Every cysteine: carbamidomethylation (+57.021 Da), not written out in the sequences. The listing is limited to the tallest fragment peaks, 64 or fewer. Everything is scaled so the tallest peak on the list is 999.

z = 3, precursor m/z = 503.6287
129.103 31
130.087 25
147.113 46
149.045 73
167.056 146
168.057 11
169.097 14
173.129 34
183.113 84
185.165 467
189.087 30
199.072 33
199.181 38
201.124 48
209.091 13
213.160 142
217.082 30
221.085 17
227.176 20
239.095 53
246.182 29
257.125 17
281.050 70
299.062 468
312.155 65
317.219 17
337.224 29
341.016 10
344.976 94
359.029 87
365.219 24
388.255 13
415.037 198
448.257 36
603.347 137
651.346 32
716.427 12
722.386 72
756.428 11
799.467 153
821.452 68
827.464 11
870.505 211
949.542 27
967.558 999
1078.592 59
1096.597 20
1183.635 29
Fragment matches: 147.113 -> y1, 246.182 -> y2, 317.219 -> y3, 388.255 -> y4, 603.347 -> y6, 716.427 -> y7, 799.467 -> y8, 870.505 -> y9, 967.558 -> y10, 1096.597 -> y11, 1183.635 -> y12, 213.160 -> b2, 129.103 -> y1-H2O, 130.087 -> y1-NH3, 949.542 -> y10-H2O, 1078.592 -> y11-H2O, 185.165 -> a2, 169.097 -> int(PA), 173.129 -> int(LS-CO), 183.113 -> int(LS-H2O), 189.087 -> int(SE-CO), 199.072 -> int(SE-H2O), 199.181 -> int(IL-CO), 201.124 -> int(LS), 217.082 -> int(SE), 227.176 -> int(IL), 257.125 -> int(NAA), 365.219 -> int(PAT[Dehydrated]I)
Top hit: VILSEPAT[Dehydrated]ITNAAVK 90%
Elemental formula: C68H117N17O21 | Theoretical neutral mass: 1507.8610 Da | Explained intensity: 64% | Cleavages seen: 12 of 14 | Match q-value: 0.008 | Protein match: T9SS type B sorting domain-containing protein (Fjoh_4934, A5FA40) | Neutral mass: 1507.864 Da

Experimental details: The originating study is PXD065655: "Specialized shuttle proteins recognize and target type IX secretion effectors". The sample material stems from Flavobacterium johnsoniae. Sample details: strain: CJ1827 (streptomycin-resistant derivative of ATCC 17061); material: cell lysate; medium: Casitone Yeast Extract (CYE); extract: anti-GFP co-immunoprecipitation after DSSO cross-linking. enzyme=trypsin. The mass spectrometer used for acquisition was Q Exactive Plus. Fragment peaks have been charge-reduced to 1+ wherever their charge could be determined.